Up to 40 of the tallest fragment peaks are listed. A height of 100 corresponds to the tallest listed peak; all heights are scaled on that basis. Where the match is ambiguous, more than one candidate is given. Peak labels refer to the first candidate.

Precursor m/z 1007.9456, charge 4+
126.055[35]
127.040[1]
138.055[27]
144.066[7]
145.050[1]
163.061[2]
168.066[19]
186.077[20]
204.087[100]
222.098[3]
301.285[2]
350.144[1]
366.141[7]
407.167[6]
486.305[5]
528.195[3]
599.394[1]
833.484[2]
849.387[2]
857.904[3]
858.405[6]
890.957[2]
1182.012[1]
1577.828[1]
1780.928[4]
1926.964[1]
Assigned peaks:
ion	m/z
y4	486.305
y5 +L	599.394
y7 +SF	833.484
HexNAc fragment	138.055
HexNAc fragment	144.066
HexNAc-2H2O	168.066
HexNAc-H2O	186.077
HexNAc	204.087
HexHexNAc	366.141
Hex2HexNAc	528.195
Y1^2	890.957
Y0	1577.828
Y1	1780.928
Y1+Fuc	1926.964
Possible sequences:
1) MIENGSLSFLPTLR, glycosylated (about 2450 Da of glycan, composition uncertain), taking the precursor as the M+1 isotope peak 0.90
Measured neutral mass: 4027.753 Da

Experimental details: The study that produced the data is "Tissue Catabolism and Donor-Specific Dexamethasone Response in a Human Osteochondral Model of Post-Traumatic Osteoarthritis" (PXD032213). Species sampled: Homo sapiens. Sample details: material: articular cartilage; clinical group: normal (Collins grade 0-1); treatment: no treatment; time: 21 days culture; medium: low-glucose phenol red-free DMEM. Protease: trypsin. Note that the data were acquired on Q Exactive HF-X with HCD fragmentation.